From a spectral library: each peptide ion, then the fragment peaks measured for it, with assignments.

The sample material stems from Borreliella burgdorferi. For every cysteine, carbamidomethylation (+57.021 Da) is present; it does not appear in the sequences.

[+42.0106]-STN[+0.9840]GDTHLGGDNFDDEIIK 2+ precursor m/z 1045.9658
1222.560 ... 1000 "y11"
260.197 ... 648 "y2"
147.113 ... 575 "y1"
1335.644 ... 528 "y12"
756.292 ... 443 "b7"
1675.649 ... 360
1718.653 ... 324 "b16"
826.370 ... 300
1701.632 ... 292 "b16-NH3"
129.102 ... 277 "y1-H2O"
130.086 ... 274 "y1-NH3"
1024.467 ... 273
110.071 ... 261 "imm(H)"
502.325 ... 259 "y4"
617.351 ... 234 "y5"
713.284 ... 232
869.376 ... 211 "b8"
993.491 ... 203 "y8"
739.267 ... 195
1546.606 ... 195
738.281 ... 188 "b7-H2O"
1165.536 ... 183 "y10"
1472.703 ... 171 "y13"
373.281 ... 171 "y3"
245.077 ... 166 "internal-DE"
1788.734 ... 161
1055.437 ... 161
239.114 ... 151 "internal-TH"
963.372 ... 147
1072.436 ... 146
736.855 ... 143 "y13++"
1572.586 ... 141 "b15-NH3"
1201.476 ... 140
1589.611 ... 138 "b15"
1244.484 ... 137
728.297 ... 134
1037.451 ... 131 "prec-NH3++"
926.398 ... 129 "b9"
1431.579 ... 126
852.352 ... 125
685.291 ... 123
120.081 ... 122 "imm(F)"
732.377 ... 121 "y6"
1100.432 ... 115
798.378 ... 114
1373.519 ... 111
787.380 ... 108 "y14++"
1213.504 ... 108 "b12 iso1"
619.233 ... 106
1081.422 ... 105 "b11-NH3"
1212.488 ... 105 "b12"
1814.714 ... 105 "b17-NH3"
1098.446 ... 104 "b11"
1457.560 ... 102 "b14-NH3"
1316.538 ... 101
971.385 ... 101
1076.456 ... 101
850.285 ... 100
388.147 ... 96
360.104 ... 96 "internal-DDE"
214.082 ... 93
1169.481 ... 91
1195.466 ... 91 "b12-NH3"
475.180 ... 89
Match confidence: 99%

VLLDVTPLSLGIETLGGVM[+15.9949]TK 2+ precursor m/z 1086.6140
1531.840 ... 1000 "y15"
1467.842 ... 847 "y15-CH4SO"
441.272 ... 493 "b4"
213.160 ... 436 "b2"
1121.590 ... 424 "y11"
178.211 ... 381
1632.888 ... 329 "y16"
608.309 ... 313 "y6"
185.165 ... 313 "a2"
1057.589 ... 286 "y11-CH4SO"
342.203 ... 282 "internal-LLD"
1321.704 ... 272 "y13"
1568.889 ... 260 "y16-CH4SO"
129.102 ... 231 "y1-H2O"
951.483 ... 218 "y9"
822.440 ... 190 "y8"
1234.672 ... 170 "y12"
120.081 ... 167
395.196 ... 162 "y3"
229.118 ... 160 "internal-LD"
397.208 ... 153
427.256 ... 148
721.393 ... 146 "y7"
1257.701 ... 144 "y13-CH4SO"
328.187 ... 144 "internal-LDV"
201.123 ... 143 "internal-VT"
524.309 ... 135
183.149 ... 131
528.302 ... 126
641.386 ... 125 "b6"
411.224 ... 125
992.436 ... 121
314.171 ... 119
1513.830 ... 118 "y15-H2O"
298.177 ... 117 "internal-VTP"
1104.705 ... 115
544.311 ... 114 "y6-CH4SO"
1519.799 ... 114
429.235 ... 113 "internal-LDVT"
1064.572 ... 113 "y10"
136.076 ... 111
758.442 ... 110 "y8-CH4SO"
1106.523 ... 109
110.071 ... 108
510.292 ... 108
540.340 ... 107 "b5"
244.166 ... 104
298.140 ... 102
213.087 ... 98
1137.651 ... 96
551.286 ... 96 "y5"
1434.775 ... 95
887.482 ... 95 "y9-CH4SO"
1668.975 ... 95
512.345 ... 93 "a5"
413.276 ... 93 "a4"
1105.517 ... 93
542.318 ... 93
974.568 ... 91
992.580 ... 90
623.378 ... 85 "b6-H2O"
326.244 ... 83 "b3"
933.476 ... 81 "y9-H2O"
1449.831 ... 81
Match confidence: 99%